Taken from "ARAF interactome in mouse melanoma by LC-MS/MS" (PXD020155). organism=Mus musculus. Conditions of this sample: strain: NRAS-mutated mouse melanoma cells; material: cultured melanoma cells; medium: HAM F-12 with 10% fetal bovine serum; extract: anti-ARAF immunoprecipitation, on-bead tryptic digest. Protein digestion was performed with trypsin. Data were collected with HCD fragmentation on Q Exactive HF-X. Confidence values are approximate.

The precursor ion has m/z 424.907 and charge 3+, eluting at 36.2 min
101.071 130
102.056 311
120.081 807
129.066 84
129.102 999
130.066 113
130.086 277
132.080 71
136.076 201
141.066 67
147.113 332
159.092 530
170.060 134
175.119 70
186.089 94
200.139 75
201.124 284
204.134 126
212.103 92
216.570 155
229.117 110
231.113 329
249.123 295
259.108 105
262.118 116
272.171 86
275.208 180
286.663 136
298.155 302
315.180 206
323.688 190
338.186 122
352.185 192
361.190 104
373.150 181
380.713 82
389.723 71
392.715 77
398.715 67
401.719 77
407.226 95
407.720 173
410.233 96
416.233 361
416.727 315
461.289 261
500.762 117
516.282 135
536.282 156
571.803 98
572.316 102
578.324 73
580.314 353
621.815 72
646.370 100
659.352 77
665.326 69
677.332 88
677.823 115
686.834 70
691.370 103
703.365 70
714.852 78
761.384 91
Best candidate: LQRLPEYTPR (strong)
Calculated monoisotopic mass: 1271.6986 Da | Share of listed intensity explained: 14% | Bonds covered: 6 of 9 | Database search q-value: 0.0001 | From protein: Protein RCC2 (Rcc2, Q8BK67) | Organism: Mus musculus | Neutral mass: 1271.699 Da | Order not fixed by the main ion series: R3-P5, Y7-T8
Ions assigned: y1+ +R = 175.12, y2+ +P = 272.17, y4+ +YT = 536.28, y5+ +E = 665.33, y8++ +RLP = 516.28, y9++ +Q = 580.31, y9-NH3++ = 571.80, imm. Q = 101.07, imm. E = 102.06, imm. Y = 136.08